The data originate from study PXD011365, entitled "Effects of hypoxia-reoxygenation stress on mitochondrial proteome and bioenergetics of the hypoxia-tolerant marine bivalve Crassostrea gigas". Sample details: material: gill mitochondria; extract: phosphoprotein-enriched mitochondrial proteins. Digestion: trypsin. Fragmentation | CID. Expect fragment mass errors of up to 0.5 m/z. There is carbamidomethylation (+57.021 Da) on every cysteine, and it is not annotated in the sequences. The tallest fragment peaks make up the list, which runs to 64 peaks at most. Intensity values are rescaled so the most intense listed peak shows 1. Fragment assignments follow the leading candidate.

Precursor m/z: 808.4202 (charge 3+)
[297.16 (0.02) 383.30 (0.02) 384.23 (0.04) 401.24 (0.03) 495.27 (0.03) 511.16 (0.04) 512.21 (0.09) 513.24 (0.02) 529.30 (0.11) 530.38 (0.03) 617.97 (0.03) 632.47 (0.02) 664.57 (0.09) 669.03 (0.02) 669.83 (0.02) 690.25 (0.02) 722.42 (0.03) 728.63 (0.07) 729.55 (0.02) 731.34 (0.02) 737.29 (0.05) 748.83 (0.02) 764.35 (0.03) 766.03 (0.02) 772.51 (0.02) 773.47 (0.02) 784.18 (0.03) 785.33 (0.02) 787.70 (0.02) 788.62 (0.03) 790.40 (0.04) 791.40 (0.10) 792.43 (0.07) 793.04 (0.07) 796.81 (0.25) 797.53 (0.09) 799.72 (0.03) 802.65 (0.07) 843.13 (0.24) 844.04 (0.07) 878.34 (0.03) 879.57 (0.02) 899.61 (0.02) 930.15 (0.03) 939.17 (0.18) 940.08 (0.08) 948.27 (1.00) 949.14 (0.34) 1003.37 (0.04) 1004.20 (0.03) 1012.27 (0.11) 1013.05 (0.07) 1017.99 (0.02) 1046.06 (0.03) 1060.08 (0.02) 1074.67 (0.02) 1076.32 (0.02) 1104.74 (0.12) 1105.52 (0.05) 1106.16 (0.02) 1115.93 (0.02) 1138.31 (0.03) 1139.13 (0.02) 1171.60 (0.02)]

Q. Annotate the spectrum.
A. [(731.34, "y6"), (1074.67, "y9"), (1171.60, "y10"), (664.57, "y11(2+)"), (728.63, "y12(2+)"), (843.13, "y14(2+)"), (899.61, "y15(2+)"), (1012.27, "y17(2+)"), (1104.74, "y19(2+)"), (401.24, "b4"), (384.23, "b4-NH3"), (722.42, "b7-NH3"), (512.21, "b5-NH3 or y4-NH3"), (529.30, "y4 or b5"), (939.17, "b17-H2O(2+) or y16-H2O(2+)"), (948.27, "y16(2+) or b17(2+)")]

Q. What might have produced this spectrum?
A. QSGQQPITQQRPTNQSDIQIR - very high, 99%

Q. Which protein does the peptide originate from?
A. CARD domain-containing protein (A0A8W8LDG4), residues 82 to 102.

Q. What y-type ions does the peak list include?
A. y6, y9, y10, y11, y12, y14, y15, y17 and y19.

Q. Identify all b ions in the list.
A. b4.

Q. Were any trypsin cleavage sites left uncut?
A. No missed sites.